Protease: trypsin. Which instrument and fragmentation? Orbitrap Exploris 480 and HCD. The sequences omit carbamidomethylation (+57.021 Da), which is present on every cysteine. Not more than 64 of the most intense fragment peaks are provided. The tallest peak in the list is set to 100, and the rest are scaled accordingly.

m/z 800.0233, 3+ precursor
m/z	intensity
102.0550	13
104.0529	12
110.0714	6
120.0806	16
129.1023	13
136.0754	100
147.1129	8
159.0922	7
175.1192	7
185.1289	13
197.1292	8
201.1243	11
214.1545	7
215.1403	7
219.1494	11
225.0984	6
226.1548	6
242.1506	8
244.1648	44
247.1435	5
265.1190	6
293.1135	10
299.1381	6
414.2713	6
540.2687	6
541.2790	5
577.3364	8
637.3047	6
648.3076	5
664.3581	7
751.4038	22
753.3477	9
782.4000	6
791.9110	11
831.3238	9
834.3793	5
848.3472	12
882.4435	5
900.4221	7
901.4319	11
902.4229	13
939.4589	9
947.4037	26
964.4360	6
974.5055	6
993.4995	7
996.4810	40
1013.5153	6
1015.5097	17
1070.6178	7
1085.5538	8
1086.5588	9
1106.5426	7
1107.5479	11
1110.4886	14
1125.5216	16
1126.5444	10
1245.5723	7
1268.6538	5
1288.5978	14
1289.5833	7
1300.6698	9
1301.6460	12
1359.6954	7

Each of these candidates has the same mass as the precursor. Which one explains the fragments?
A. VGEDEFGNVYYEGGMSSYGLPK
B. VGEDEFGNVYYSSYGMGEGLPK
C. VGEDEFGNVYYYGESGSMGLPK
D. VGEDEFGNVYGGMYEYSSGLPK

Pick A, VGEDEFGNVYYEGGMSSYGLPK.

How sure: firm, 99%
Explained peaks:
  102.0550 Imm-E
  104.0529 Imm-M
  120.0806 Imm-F
  129.1023 a2
  136.0754 Imm-Y
  147.1129 y1
  226.1548 y2-18
  244.1648 y2
  265.1190 internal-YE-28
  293.1135 internal-YE
  414.2713 y4
  577.3364 y5
  664.3581 y6
  751.4038 y7
  831.3238 b8-17
  848.3472 b8
  882.4435 y8
  939.4589 y9
  947.4037 b9
  996.4810 y10
  1110.4886 b10
  1125.5216 y11
  1288.5978 y12